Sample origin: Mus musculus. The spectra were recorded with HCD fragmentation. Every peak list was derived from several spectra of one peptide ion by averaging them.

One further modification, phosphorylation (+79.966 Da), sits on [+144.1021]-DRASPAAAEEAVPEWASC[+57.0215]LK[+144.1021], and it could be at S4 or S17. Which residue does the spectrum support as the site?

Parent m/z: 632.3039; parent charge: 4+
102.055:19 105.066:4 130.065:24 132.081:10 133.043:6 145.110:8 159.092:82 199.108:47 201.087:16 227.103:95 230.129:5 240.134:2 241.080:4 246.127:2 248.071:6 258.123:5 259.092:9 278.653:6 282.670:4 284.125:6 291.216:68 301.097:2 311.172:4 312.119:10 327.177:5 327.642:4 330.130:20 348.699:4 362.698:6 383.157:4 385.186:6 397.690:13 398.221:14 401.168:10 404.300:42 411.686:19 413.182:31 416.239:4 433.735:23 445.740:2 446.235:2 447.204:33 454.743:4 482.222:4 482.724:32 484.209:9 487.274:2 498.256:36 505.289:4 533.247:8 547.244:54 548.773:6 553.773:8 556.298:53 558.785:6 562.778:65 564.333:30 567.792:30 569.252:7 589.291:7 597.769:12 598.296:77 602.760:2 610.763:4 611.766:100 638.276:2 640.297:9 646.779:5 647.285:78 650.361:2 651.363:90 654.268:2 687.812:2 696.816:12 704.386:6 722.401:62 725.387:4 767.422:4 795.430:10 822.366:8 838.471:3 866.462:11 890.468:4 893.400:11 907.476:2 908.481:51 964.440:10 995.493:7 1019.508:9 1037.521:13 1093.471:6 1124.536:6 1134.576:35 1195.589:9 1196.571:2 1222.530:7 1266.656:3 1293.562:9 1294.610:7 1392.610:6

[+144.1021]-DRAS[+79.9663]PAAAEEAVPEWASC[+57.0215]LK[+144.1021], modified at S4. There is a fit between b10^2+ at 611.766, b11^2+ at 647.285 and y4 at 651.363 and S4, and none between b10^2+ at 611.766, b11^2+ at 647.285 and y4 at 651.363 and S17.

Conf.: 0.99
What each peak is:
291.216 → y1
404.300 → y2
564.333 → y3
282.670 → y3^2+
651.363 → y4
722.401 → y5
908.481 → y6
454.743 → y6^2+
1037.521 → y7
1134.576 → y8
567.792 → y8^2+
416.239 → b2
487.274 → b3
654.268 → b4
327.642 → b4^2+
822.366 → b6
411.686 → b6^2+
893.400 → b7
447.204 → b7^2+
964.440 → b8
482.724 → b8^2+
1093.471 → b9
547.244 → b9^2+
1222.530 → b10
611.766 → b10^2+
1293.562 → b11
647.285 → b11^2+
696.816 → b12^2+
704.386 → y5-18
890.468 → y6-18
445.740 → y6-18^2+
446.235 → y6-17^2+
1019.508 → y7-18
558.785 → y8-18^2+
556.298 → b4-98
278.653 → b4-98^2+
327.177 → b5-98^2+
362.698 → b6-98^2+
795.430 → b7-98
866.462 → b8-98
433.735 → b8-98^2+
498.256 → b9-98^2+
1124.536 → b10-98
562.778 → b10-98^2+
602.760 → b10-18^2+
1195.589 → b11-98
598.296 → b11-98^2+
638.276 → b11-18^2+
687.812 → b12-18^2+
199.108 → int(PE-28)
201.087 → int(AE)
227.103 → int(PE)
230.129 → int(WA-28)
240.134 → int(PAA)
241.080 → int(EE-18)
248.071 → int(SC[+57.0215])
258.123 → int(WA)
259.092 → int(EE)
311.172 → int(PAAA)
312.119 → int(AEE-18)
330.130 → int(AEE)
401.168 → int(AAEE)
413.182 → int(PEW)
569.252 → int(PAAAEE)
102.055 → immonium E
133.043 → immonium C(cam)
159.092 → immonium W
145.110 → intact tag